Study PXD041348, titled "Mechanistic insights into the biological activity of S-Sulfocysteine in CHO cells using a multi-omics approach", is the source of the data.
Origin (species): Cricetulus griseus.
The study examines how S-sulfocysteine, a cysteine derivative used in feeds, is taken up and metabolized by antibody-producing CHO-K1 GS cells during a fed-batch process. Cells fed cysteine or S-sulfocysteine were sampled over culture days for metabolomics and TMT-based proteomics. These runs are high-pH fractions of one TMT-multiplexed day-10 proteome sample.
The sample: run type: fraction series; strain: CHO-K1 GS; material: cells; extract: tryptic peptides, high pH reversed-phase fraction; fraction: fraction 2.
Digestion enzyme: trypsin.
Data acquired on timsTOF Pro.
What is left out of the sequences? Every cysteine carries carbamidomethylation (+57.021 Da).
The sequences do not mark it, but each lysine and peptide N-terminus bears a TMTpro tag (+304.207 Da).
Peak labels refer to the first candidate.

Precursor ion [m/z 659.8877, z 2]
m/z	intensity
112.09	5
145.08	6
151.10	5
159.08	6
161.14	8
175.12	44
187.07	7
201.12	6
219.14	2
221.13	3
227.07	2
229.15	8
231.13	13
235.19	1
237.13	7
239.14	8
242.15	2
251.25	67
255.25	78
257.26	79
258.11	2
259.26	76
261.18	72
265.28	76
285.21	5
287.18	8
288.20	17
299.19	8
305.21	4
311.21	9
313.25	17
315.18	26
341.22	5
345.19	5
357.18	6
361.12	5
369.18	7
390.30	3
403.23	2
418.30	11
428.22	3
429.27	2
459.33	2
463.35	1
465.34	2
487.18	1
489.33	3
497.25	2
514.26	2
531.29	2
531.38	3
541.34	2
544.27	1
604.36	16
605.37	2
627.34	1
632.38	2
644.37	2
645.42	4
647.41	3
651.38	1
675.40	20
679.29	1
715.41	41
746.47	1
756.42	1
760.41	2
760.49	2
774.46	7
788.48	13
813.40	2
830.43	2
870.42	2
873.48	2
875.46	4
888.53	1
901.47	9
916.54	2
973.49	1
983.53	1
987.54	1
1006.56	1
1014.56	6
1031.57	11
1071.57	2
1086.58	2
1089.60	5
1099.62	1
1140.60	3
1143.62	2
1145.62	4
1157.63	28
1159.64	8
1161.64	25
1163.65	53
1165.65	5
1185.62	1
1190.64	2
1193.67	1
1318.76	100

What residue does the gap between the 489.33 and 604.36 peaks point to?
Difference 115.03, in line with aspartate (D) (residue mass 115.03).

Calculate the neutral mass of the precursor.
M = (m/z − 1.00728) × 2 = 1317.761 Da.

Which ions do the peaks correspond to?
112.09 -> immonium R-NH3, 175.12 -> y1, 288.20 -> y2, 305.21 -> whole tag, 390.30 -> a1, 403.23 -> y3, 418.30 -> b1, 489.33 -> b2, 514.26 -> y4-NH3, 531.29 -> y4, 604.36 -> b3, 627.34 -> y5-NH3, 644.37 -> y5, 651.38 -> parent-NH3++, 675.40 -> b4, 715.41 -> y6, 760.49 -> a5, 788.48 -> b5, 813.40 -> y7-NH3, 830.43 -> y7, 901.47 -> y8, 916.54 -> b6, 1014.56 -> b7-NH3, 1031.57 -> b7, 1318.76 -> parent

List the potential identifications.
LADALQDLR [99%]

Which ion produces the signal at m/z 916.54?
At m/z 916.54: b6, corresponding to the first 6 residues (LADALQ), charge 1+.

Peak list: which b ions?
b1, b2, b3, b4, b5, b6 and b7.

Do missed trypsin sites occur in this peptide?
No.

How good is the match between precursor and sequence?
The theoretical m/z is 659.8861, which gives an error of +2.4 ppm.